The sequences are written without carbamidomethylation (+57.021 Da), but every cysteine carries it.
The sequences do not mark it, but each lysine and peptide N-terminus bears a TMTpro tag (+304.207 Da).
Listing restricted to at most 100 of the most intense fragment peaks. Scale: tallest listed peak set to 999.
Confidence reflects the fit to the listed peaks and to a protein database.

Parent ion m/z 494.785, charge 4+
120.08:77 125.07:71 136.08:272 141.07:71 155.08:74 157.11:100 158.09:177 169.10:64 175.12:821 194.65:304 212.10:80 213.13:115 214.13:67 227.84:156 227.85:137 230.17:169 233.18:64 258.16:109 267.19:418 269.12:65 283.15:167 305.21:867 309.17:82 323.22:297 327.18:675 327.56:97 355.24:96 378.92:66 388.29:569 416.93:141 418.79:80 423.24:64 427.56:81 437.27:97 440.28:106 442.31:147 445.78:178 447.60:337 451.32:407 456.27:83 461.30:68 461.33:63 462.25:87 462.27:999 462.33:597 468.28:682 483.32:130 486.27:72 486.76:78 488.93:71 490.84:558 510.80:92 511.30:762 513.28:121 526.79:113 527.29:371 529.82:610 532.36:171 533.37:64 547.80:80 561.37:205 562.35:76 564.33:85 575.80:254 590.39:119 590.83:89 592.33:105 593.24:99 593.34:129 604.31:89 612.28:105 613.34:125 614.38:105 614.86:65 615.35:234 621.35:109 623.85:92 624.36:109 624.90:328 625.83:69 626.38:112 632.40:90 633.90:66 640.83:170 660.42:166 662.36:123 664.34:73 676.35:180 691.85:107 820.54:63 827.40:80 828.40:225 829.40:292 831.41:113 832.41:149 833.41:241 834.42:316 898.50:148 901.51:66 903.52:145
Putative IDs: {"KVETGQIENGHR": "probable"}
Modifications: only the fixed ones
Chemical formula: C72[13C]14H144N22[15N]4O26
Backbone bonds with an ion: 6 of 11
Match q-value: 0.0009
Source protein: Tetratricopeptide repeat protein 17 (TTC17, Q96AE7)
Measured neutral mass: 1975.111 Da
Fragment ions: 175.12 y1+, 612.28 y5+, 418.79 b2++, 483.32 b3++, 562.35 b5++, 626.38 b6++, 157.11 y1-H2O+, 158.09 y1-NH3+, 305.21 cleaved tag

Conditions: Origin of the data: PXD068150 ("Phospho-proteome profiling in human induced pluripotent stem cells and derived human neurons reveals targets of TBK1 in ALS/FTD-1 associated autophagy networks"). The material is from Homo sapiens. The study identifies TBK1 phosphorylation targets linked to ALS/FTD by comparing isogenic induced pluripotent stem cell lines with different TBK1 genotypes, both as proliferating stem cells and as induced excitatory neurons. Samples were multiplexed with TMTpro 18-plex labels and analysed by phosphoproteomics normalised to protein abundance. Sample conditions: method: TMTpro 18-plex, Orbitrap HCD MS2. Digestion enzyme: trypsin. How were the ions fragmented? By HCD.